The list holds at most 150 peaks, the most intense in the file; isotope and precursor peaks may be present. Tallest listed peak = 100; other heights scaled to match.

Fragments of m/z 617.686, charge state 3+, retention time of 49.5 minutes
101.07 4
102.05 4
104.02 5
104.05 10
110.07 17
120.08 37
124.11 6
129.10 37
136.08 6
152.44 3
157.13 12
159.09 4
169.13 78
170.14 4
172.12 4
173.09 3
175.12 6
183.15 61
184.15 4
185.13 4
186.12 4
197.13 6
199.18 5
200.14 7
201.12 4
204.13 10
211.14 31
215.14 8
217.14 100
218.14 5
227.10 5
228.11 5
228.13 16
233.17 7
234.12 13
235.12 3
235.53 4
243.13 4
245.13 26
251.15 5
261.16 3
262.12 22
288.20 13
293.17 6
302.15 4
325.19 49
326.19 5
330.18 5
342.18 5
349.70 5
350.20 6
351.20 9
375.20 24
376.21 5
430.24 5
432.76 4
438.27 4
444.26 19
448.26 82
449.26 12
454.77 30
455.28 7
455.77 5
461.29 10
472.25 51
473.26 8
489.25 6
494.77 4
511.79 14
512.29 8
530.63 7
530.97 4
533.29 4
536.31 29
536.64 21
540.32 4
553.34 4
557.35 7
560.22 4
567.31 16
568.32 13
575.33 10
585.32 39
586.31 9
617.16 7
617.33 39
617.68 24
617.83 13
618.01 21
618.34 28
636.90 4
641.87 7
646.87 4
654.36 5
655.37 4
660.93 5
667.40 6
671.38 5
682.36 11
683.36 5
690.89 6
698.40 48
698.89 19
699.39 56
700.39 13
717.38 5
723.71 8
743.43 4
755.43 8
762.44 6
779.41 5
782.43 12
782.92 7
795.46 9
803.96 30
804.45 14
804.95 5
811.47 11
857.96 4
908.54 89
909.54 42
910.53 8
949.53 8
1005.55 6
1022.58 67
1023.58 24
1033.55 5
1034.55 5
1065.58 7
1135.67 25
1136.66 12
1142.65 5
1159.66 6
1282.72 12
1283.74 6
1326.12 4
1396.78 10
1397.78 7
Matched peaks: 204.13 is y2+ +GK | 351.20 is y3+ +F | 448.26 is y4+ +P | 585.32 is y5+ +H | 698.40 is y6+ +L | 349.70 is y6++ | 811.47 is y7+ +I | 908.54 is y8+ +P | 454.77 is y8++ | 1022.58 is y9+ +N | 511.79 is y9++ | 1135.67 is y10+ +I | 1282.72 is y11+ +F | 641.87 is y11++ | 1396.78 is y12+ +N | 698.89 is y12++ | 755.43 is y13++ +L | 803.96 is y14++ +P | 536.31 is y14+++ | 245.13 is b2+ +IM | 342.18 is b3+ +P | 129.10 is y1-H2O+ | 186.12 is y2-H2O+ | 430.24 is y4-H2O+ | 1005.55 is y9-NH3+ | 795.46 is y14-NH3++ | 217.14 is a2+ | 617.68 is parent+++ | 183.15 is PL-CO internal | 200.14 is LN-CO internal | 211.14 is PL internal | 228.13 is LN internal | 233.17 is FI-CO internal | 234.12 is NF-CO internal | 235.12 is HP internal | 251.15 is LH internal | 261.16 is FI internal | 262.12 is NF internal | 325.19 is PLN internal | 375.20 is LNF internal | 438.27 is INPI internal | 461.29 is PILH internal | 472.25 is PLNF internal | 489.25 is NFIN internal | 699.39 is PLNFIN internal | 104.05 is imm(M) | 110.07 is imm(H) | 120.08 is imm(F) | 184.15 is PL-CO internal 13C | 218.14 is a2+ 13C | 326.19 is PLN internal 13C | 376.21 is LNF internal 13C | 449.26 is y4+ 13C | 473.26 is PLNF internal 13C | 512.29 is y9++ 13C | 536.64 is y14+++ 13C | 618.01 is parent+++ 13C | 618.34 is parent+++ 13C2 | 700.39 is PLNFIN internal 13C | 804.45 is y14++ 13C | 804.95 is y14++ 13C2 | 909.54 is y8+ 13C | 910.53 is y8+ 13C2 | 1023.58 is y9+ 13C | 1397.78 is y12+ 13C
Likeliest peptide: IMPLNFINPILHPFGK (0.50) or LMPLNFINPILHPFGK (0.50)
The I/L forms fit the peaks equally well.
Observed mass: 1850.036 Da

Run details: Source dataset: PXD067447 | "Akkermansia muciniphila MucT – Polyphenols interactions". The specimen is from Akkermansia muciniphila ATCC BAA-835. Sample conditions: strain: MucT (ATCC BAA-835); material: cells; medium: basal medium; treatment: vehicle control; time: 21 h. Protein digestion was performed with trypsin. The instrument in this experiment was Orbitrap Exploris 480; ions were fragmented by HCD.